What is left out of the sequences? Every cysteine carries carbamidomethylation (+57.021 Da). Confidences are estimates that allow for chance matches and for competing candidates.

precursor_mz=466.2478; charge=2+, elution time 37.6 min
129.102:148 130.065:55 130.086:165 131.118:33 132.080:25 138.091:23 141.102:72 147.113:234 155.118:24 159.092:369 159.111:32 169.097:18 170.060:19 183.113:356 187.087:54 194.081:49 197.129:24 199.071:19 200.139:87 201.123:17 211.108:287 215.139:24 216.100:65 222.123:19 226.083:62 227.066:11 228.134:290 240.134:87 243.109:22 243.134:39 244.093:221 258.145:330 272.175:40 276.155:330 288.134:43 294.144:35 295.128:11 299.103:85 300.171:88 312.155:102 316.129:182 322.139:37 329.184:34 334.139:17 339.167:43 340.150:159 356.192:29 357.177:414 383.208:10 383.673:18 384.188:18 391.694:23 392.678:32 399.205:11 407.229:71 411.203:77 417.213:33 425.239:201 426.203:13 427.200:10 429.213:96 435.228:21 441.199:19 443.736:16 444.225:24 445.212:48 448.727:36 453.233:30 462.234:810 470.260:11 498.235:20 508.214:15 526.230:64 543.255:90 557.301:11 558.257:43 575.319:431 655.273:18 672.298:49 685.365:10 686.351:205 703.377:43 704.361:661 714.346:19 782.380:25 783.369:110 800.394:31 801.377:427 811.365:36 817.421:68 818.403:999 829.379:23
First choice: LNQ[Deamidated]LWEK - very high, 98%
Elemental formula: C43H66N10O13
Theoretical neutral mass: 930.4811 Da
Precursor error: -0.0 ppm
Backbone bonds with an ion: 6 of 6
Protein match: Alpha-2-macroglobulin receptor-associated protein (LRPAP1, P30533)
Protein's organism: Homo sapiens
Annotated peaks:
| m/z | ion |
|---|---|
| 129.10 | y1-H2O |
| 130.09 | y1-NH3 |
| 147.11 | y1 |
| 159.09 | imm. W |
| 200.14 | a2 |
| 211.11 | b2-NH3 |
| 215.14 | int(Q[Deamidated]L-CO) |
| 216.10 | int(NQ[Deamidated]-CO) |
| 228.13 | b2 |
| 243.13 | int(Q[Deamidated]L) |
| 244.09 | int(NQ[Deamidated]) |
| 258.15 | y2-H2O |
| 272.18 | int(LW-CO) |
| 276.16 | y2 |
| 288.13 | int(WE-CO) |
| 300.17 | int(LW) |
| 316.13 | int(WE) |
| 329.18 | a3 |
| 339.17 | b3-H2O |
| 340.15 | b3-NH3 |
| 357.18 | b3 |
| 429.21 | int(Q[Deamidated]LW) |
| 444.23 | y3-H2O |
| 445.21 | y3-NH3 |
| 453.23 | b4-NH3 |
| 462.23 | y3 |
| 470.26 | b4 |
| 543.26 | int(NQ[Deamidated]LW) |
| 558.26 | int(Q[Deamidated]LWE) |
| 575.32 | y4 |
| 686.35 | y5-H2O |
| 704.36 | y5 |
| 800.39 | y6-H2O |
| 801.38 | y6-NH3 |
| 818.40 | y6 |

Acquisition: Species: Homo sapiens. Digest: trypsin. The method of fragmentation was HCD.